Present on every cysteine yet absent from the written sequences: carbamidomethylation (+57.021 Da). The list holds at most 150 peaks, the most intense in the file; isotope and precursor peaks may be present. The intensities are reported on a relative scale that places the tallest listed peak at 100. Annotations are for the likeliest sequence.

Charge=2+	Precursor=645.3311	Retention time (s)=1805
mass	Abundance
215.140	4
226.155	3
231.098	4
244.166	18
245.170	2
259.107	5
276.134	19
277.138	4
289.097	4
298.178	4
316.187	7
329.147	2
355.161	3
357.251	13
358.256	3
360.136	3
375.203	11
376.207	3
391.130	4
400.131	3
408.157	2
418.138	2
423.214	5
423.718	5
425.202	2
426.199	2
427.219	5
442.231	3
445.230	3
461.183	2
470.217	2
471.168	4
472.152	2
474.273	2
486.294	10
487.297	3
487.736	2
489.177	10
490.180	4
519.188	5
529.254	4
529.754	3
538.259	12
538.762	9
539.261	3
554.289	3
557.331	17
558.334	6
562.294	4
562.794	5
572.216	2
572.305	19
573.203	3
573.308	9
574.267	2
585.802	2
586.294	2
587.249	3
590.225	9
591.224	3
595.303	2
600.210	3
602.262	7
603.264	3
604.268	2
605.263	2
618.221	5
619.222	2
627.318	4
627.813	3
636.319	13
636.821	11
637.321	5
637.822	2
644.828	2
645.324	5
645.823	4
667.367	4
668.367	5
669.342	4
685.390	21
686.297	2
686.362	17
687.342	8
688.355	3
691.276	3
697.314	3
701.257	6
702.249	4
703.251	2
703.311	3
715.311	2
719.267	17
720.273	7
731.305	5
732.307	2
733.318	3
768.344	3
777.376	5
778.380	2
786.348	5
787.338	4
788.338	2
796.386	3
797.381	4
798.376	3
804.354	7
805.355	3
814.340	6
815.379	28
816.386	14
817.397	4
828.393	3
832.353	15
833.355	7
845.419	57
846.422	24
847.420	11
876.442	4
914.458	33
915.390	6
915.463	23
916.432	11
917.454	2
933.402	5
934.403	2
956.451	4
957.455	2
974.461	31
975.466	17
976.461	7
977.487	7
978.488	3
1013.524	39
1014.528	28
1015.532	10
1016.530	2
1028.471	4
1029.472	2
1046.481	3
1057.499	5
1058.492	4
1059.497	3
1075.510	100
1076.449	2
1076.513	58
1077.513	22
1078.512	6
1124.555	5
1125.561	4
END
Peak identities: 1075.510 (y9) | 1076.513 (y9 M+1) | 845.419 (y7) | 974.461 (y8) | 846.422 (y7 M+1) | 1077.513 (y9 M+2) | 685.390 (y6) | 244.166 (y2) | 557.331 (y5) | 975.466 (y8 M+1) | 357.251 (y3) | 636.319 (prec-H2O++) | 538.259 (y9++) | 636.821 (prec-H2O++ M+1) | 847.420 (y7 M+2) | 489.177 (internal ECQA) | 486.294 (y4) | 538.762 (y9++ M+1) | 804.354 (b7) | 976.461 (y8 M+2) | 316.187 (b3) | 915.390 (b8-H2O) | 558.334 (y5 M+1) | 1078.512 (y9 M+3) | 637.321 (prec-H2O++ M+2) | 1057.499 (y9-H2O) | 423.214 (y7++) | 668.367 (y6-NH3) | 786.348 (b7-H2O) | 519.188 (internal TECQ) | 427.219 (b4-H2O) | 933.402 (b8) | 423.718 (y7++ M+1) | 645.324 (prec++) | 391.130 (internal TEC) | 956.451 (y8-H2O) | 298.178 (b3-H2O) | 215.140 (b2) | 529.254 (y9-H2O++) | 231.098 (internal TE) | 289.097 (internal CQ) | 787.338 (b7-NH3) | 645.823 (prec++ M+1) | 490.180 (internal ECQA M+1) | 1028.471 (b9-H2O) | 539.261 (y9++ M+2) | 360.136 (internal CQA) | 733.318 (b6) | 529.754 (y9-H2O++ M+1) | 445.230 (b4) | 358.256 (y3 M+1) | 442.231 (internal QAEL) | 400.131 (internal ECQ-H2O) | 587.249 (b5-H2O) | 1046.481 (b9) | 487.297 (y4 M+1) | 226.155 (y2-H2O) | 828.393 (y7-NH3) | 805.355 (b7 M+1) | 1029.472 (b9-H2O M+1) | 605.263 (b5) | 245.170 (y2 M+1) | 329.147 (internal QAE) | 934.403 (b8 M+1) | 487.736 (y8++) | 585.802 (y10-H2O++) | 957.455 (y8-H2O M+1) | 715.311 (b6-H2O) | 788.338 (b7-NH3 M+1) | 637.822 (prec-H2O++ M+3) | 586.294 (y10-NH3++) | 418.138 (internal ECQ)
Sequence: TITECQAELPK 90%
Elemental formula: C54H92N14O20S
Monoisotopic mass: 1288.6333 Da
Share of listed intensity explained: 56%
Bonds covered: 8 of 10
Neutral mass: 1288.648 Da

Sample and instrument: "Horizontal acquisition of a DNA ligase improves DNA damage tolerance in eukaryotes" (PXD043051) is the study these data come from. Sample origin: Adineta vaga. Sample details: material: whole animal soluble protein extract. Digestion protease: trypsin. Mass spectrometer: timsTOF Pro.